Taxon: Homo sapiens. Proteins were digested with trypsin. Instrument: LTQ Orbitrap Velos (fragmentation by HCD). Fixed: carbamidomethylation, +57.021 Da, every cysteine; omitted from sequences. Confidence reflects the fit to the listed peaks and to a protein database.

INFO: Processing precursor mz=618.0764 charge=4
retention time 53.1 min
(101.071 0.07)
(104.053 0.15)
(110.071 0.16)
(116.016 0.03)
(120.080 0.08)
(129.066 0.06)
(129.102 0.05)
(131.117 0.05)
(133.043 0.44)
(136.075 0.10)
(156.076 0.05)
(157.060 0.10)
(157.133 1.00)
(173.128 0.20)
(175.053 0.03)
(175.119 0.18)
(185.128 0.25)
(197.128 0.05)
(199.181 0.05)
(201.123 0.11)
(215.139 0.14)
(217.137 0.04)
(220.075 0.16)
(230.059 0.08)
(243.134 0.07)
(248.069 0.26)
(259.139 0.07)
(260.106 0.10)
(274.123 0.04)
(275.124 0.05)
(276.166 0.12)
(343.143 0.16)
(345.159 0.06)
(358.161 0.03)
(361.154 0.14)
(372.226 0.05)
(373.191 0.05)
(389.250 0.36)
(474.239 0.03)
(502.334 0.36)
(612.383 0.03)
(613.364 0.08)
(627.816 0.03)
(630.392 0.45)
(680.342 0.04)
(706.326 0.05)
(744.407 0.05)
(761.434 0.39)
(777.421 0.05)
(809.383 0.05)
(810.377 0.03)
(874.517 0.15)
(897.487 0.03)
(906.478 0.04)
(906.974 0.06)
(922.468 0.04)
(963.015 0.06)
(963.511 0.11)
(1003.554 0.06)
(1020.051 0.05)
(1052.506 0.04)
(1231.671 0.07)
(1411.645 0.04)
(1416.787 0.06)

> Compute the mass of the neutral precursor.
2468.276 Da [(m/z − 1.00728) × 4].

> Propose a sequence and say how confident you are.
ALCSILEEHGKDLEIMQILTR, confident

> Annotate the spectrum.
101.07 -> imm Q | 104.05 -> imm M | 110.07 -> imm H | 133.04 -> imm C(cam) | 157.13 -> a2 | 173.13 -> internal SI-CO | 175.12 -> y1 | 185.13 -> b2 | 197.13 -> internal LT-H2O | 201.12 -> internal SI | 215.14 -> internal LT | 220.08 -> internal CS-CO | 230.06 -> internal CS-H2O | 243.13 -> internal LE | 248.07 -> internal CS | 259.14 -> y2-NH3 | 260.11 -> internal MQ | 274.12 -> internal LC | 276.17 -> y2 | 343.14 -> internal LCS-H2O | 345.16 -> b3 | 358.16 -> internal DLE | 361.15 -> internal LCS | 372.23 -> y3-NH3 | 373.19 -> internal IMQ | 389.25 -> y3 | 474.24 -> internal LCSI | 502.33 -> y4 | 612.38 -> y5-H2O | 613.36 -> y5-NH3 | 630.39 -> y5 | 744.41 -> y6-NH3 | 761.43 -> y6 | 777.42 -> y13²⁺ | 874.52 -> y7 | 963.02 -> y16²⁺ | 963.51 -> y16²⁺+i | 1003.55 -> y8 | 1231.67 -> y10 | 1416.79 -> y12

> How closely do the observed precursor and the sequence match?
With a calculated m/z of 618.0765, the error comes to -0.1 ppm.

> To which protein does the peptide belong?
Caspase-7 (CASP7, P55210), residues 244 to 264.

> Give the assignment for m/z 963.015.
The ion y16²⁺ gives the peak at m/z 963.015; it corresponds to the last 16 residues (LEEHGKDLEIMQILTR), charge 2+.

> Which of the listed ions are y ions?
y1, y2, y3, y4, y5, y6, y7, y8, y10, y12, y13 and y16.